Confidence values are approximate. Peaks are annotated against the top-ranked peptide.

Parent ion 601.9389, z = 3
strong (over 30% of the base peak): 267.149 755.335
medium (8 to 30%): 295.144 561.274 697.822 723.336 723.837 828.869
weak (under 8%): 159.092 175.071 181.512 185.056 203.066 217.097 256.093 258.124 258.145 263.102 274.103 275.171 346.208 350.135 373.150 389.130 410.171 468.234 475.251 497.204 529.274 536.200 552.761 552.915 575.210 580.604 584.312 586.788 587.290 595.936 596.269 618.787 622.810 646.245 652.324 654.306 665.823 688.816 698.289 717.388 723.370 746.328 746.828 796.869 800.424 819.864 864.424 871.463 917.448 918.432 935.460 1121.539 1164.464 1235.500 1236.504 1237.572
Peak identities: 275.171 [y2+] | 346.208 [y3+] | 475.251 [y4+] | 717.388 [y6+] | 864.424 [y7+] | 935.460 [y8+] | 468.234 [y8++] | 1121.539 [y9+] | 561.274 [y9++] | 618.787 [y10++] | 654.306 [y11++] | 697.822 [y12++] | 755.335 [y13++] | 828.869 [y14++] | 552.915 [y14+++] | 295.144 [b2+] | 410.171 [b3+] | 497.204 [b4+] | 258.145 [y2-NH3+] | 800.424 [y7-CH4SO+] | 871.463 [y8-CH4SO+] | 917.448 [y8-H2O+] | 918.432 [y8-NH3+] | 529.274 [y9-CH4SO++] | 552.761 [y9-NH3++] | 586.788 [y10-CH4SO++] | 665.823 [y12-CH4SO++] | 688.816 [y12-H2O++] | 723.336 [y13-CH4SO++] | 746.328 [y13-H2O++] | 746.828 [y13-NH3++] | 796.869 [y14-CH4SO++] | 819.864 [y14-H2O++] | 267.149 [a2+] | 580.604 [prec-CH4SO+++] | 595.936 [prec-H2O+++] | 175.071 [int. DS-CO] | 185.056 [int. DS-H2O] | 203.066 [int. DS] | 256.093 [int. DSA-H2O] | 258.124 [int. WA] | 263.102 [int. FD] | 274.103 [int. DSA] | 350.135 [int. FDS] | 373.150 [int. ADW] | 389.130 [int. DSAD] | 159.092 [imm W] | 587.290 [y10-CH4SO++ 13C] | 596.269 [prec-H2O+++ 13C] | 723.837 [y13-CH4SO++ 13C]
Proposed peptides:
1. FFDSADWAM[Oxidation]NKEAQK [99%]
Error: +0.8 ppm
Bonds covered: 12 of 14
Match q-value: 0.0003
Source protein: Negatively light-regulated protein (CHLRE_06g307200v5, A8IMV0)
Position in protein: 43-57
Organism: Chlamydomonas reinhardtii
Observed mass: 1802.795 Da

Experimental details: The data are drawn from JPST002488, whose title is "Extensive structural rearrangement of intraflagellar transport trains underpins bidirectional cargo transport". The sample was prepared from Chlamydomonas reinhardtii. Sample conditions: strain: CC-4422 (dhc1b-3, mt+); genotype: dhc1b-3 temperature-sensitive dynein-2 heavy chain mutant; material: cilia; treatment: 34 °C for 10 hours, in situ DSSO cross-linking; medium: Tris-acetate-phosphate (TAP); extract: DSSO cross-linked peptides, size exclusion chromatography fraction; fraction: SEC B12. For digestion, trypsin was used. These spectra were measured on Orbitrap Eclipse.